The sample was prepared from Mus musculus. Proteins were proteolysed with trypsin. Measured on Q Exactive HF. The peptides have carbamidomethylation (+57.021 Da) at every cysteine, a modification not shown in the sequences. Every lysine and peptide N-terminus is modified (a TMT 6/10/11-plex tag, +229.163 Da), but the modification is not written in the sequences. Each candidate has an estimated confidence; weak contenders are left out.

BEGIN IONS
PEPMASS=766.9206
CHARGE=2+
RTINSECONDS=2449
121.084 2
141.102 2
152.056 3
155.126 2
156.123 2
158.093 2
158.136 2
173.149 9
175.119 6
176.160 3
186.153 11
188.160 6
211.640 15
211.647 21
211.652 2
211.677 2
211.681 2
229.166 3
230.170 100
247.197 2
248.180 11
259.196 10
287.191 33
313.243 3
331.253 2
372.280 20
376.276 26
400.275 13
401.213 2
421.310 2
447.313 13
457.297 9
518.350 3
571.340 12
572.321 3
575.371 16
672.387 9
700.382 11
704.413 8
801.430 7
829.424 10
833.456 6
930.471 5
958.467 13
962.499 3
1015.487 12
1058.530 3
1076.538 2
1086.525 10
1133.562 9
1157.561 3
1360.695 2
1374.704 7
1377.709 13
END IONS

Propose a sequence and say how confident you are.
1. GIGNEEEGAAK (confidence 99%)

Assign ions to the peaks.
230.170 is tag ion | 259.196 is a1 | 287.191 is b1 | 372.280 is a2 | 376.276 is y1 | 400.275 is b2 | 447.313 is y2 | 457.297 is b3 | 518.350 is y3 | 571.340 is b4 | 575.371 is y4 | 672.387 is a5 | 700.382 is b5 | 704.413 is y5 | 801.430 is a6 | 829.424 is b6 | 833.456 is y6 | 930.471 is a7 | 958.467 is b7 | 962.499 is y7 | 1015.487 is b8 | 1058.530 is y8-18 | 1076.538 is y8 | 1086.525 is b9 | 1133.562 is y9 | 1157.561 is b10

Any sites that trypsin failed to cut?
It has none.

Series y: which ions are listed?
y1, y2, y3, y4, y5, y6, y7, y8 and y9.